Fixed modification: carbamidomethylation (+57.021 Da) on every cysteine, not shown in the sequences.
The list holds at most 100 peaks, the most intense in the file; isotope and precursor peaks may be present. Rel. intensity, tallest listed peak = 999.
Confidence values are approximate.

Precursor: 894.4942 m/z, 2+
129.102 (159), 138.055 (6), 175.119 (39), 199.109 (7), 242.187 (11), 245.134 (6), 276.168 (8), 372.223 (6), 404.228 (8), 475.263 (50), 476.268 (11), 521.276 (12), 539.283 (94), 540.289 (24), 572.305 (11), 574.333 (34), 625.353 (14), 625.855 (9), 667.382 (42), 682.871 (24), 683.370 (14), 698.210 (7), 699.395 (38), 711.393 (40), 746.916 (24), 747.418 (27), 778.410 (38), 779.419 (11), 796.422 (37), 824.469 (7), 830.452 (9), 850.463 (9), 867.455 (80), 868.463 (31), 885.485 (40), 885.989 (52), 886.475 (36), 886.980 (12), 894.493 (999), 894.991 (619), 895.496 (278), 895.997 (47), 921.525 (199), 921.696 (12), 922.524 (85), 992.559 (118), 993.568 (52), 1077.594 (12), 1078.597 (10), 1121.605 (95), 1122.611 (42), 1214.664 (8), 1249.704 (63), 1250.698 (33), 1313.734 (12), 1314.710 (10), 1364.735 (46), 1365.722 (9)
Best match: (-17.03)-QAIKDKEAPLHVAQTR
Probability correct: 99%
PTMs: cyclisation to pyroglutamate on the N-terminus; Elemental formula: C78H130N24O24; Error: +2.7 ppm; Matched intensity: 92%; Bond coverage: 13 of 15; Protein match: Tektin-4 (TEKT4, Q8WW24); Taxon: Homo sapiens; Measured neutral mass: 1786.974 Da
Assignments:
175.119: y1
242.187: int IK
276.168: y2
372.223: int KDK
404.228: y3
475.263: y4
476.268: y4 iso1
521.276: b5-H2O
539.283: b5
540.289: b5 iso1
574.333: y5
625.353: y11^2
625.855: y11^2 iso1
667.382: b6
682.871: y12^2
683.370: y12^2 iso1
711.393: y6
746.916: y13^2
747.418: y13^2 iso1
778.410: b7-H2O
779.419: b7-H2O iso1
796.422: b7
824.469: y7
830.452: y15-NH3^2
867.455: b8
868.463: b8 iso1
885.485: prec-H2O^2
885.989: prec-NH3^2
894.493: prec^2
894.991: prec^2 iso1
895.496: prec^2 iso2
895.997: prec^2 iso3
921.525: y8
922.524: y8 iso1
992.559: y9
993.568: y9 iso1
1077.594: b10
1078.597: b10 iso1
1121.605: y10
1122.611: y10 iso1
1214.664: b11
1249.704: y11
1250.698: y11 iso1
1313.734: b12
1364.735: y12

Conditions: Taxonomy: Homo sapiens. Sample details: material: ejaculated spermatozoa. Protease for the digest: trypsin. Fragmentation by HCD.